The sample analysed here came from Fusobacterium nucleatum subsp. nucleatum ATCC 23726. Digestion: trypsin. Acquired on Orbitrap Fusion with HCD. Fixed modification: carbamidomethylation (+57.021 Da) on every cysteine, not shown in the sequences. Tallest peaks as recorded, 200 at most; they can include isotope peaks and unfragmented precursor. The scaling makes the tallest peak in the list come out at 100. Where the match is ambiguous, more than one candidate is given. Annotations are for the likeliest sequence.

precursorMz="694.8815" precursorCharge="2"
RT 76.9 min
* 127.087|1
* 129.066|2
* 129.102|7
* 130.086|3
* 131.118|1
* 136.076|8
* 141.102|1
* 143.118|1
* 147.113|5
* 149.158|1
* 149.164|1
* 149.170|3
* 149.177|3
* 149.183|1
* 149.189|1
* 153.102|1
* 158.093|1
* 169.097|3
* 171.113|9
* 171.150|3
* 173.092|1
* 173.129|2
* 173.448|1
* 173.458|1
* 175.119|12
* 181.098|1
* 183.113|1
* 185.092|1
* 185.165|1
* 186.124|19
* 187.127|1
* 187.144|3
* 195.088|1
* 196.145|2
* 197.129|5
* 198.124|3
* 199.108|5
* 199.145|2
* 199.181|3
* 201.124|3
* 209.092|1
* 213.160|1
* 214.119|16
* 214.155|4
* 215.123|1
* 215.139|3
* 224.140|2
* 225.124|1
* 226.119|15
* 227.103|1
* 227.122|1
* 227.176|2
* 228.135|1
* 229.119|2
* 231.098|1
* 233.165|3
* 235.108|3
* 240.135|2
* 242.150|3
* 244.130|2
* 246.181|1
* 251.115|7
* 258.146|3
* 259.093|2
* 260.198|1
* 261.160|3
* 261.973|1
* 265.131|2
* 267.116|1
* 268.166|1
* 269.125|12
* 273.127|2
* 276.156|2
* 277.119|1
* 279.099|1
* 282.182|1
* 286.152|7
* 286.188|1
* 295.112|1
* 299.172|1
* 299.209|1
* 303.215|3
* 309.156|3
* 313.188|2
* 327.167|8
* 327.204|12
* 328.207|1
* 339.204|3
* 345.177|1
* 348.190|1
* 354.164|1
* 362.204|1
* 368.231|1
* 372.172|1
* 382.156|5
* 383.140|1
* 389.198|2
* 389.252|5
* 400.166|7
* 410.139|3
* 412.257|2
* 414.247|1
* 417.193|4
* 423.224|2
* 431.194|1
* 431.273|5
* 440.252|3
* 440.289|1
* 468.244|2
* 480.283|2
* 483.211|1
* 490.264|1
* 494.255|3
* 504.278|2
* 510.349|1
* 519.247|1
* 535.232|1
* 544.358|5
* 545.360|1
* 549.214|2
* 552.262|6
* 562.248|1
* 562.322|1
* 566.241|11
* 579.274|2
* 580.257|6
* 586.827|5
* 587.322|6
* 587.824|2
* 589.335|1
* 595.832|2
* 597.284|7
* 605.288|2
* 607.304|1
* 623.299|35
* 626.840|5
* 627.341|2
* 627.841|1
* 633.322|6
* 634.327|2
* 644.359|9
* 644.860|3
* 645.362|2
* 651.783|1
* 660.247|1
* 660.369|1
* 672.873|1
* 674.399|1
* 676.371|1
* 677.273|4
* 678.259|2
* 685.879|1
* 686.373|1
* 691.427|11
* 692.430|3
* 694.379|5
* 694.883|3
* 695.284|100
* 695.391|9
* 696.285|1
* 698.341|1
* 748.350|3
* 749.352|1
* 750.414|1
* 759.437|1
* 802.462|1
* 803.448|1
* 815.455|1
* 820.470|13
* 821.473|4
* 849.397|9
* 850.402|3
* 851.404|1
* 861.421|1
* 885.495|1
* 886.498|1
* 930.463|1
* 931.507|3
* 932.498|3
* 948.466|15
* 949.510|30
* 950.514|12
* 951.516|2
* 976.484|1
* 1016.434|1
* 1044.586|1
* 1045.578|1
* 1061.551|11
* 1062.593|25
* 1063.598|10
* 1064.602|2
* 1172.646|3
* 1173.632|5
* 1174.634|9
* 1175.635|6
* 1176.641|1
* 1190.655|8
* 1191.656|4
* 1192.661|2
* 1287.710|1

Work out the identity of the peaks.
175.119 is y1 | 303.215 is y2 | 431.273 is y3 | 544.358 is y4 | 691.427 is y5 | 820.470 is y6 | 949.510 is y7 | 1062.593 is y8 | 1190.655 is y9 | 595.832 is y9²⁺ | 1287.710 is y10 | 644.359 is y10²⁺ | 199.108 is b2 | 327.167 is b3 | 440.252 is b4 | 698.341 is b6 | 158.093 is y1-NH3 | 286.188 is y2-NH3 | 414.247 is y3-NH3 | 674.399 is y5-NH3 | 802.462 is y6-H2O | 803.448 is y6-NH3 | 931.507 is y7-H2O | 1044.586 is y8-H2O | 1045.578 is y8-NH3 | 1172.646 is y9-H2O | 1173.632 is y9-NH3 | 586.827 is y9-H2O²⁺ | 587.322 is y9-NH3²⁺ | 181.098 is b2-H2O | 309.156 is b3-H2O | 423.224 is b4-NH3 | 171.113 is a2 | 299.172 is a3 | 412.257 is a4 | 685.879 is precursor-H2O²⁺ | 694.883 is precursor²⁺ | 339.204 is PQI internal | 468.244 is PQIE internal | 519.247 is IEEF internal | 545.360 is y4 M+1 | 587.824 is y9-NH3²⁺ M+1 | 644.860 is y10²⁺ M+1 | 645.362 is y10²⁺ M+2 | 692.430 is y5 M+1 | 821.473 is y6 M+1 | 950.514 is y7 M+1 | 951.516 is y7 M+2 | 1063.598 is y8 M+1 | 1064.602 is y8 M+2 | 1191.656 is y9 M+1 | 1192.661 is y9 M+2

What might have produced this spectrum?
TPQIEEFIQKR [confident]

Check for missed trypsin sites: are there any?
1: after K10.

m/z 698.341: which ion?
The signal at m/z 698.341 corresponds to b6, namely the first 6 residues (TPQIEE), charge 1+.

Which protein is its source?
Uncharacterized protein (HMPREF0397_0616, D5RBN1), residues 206 to 216.

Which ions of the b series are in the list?
b2, b3, b4 and b6.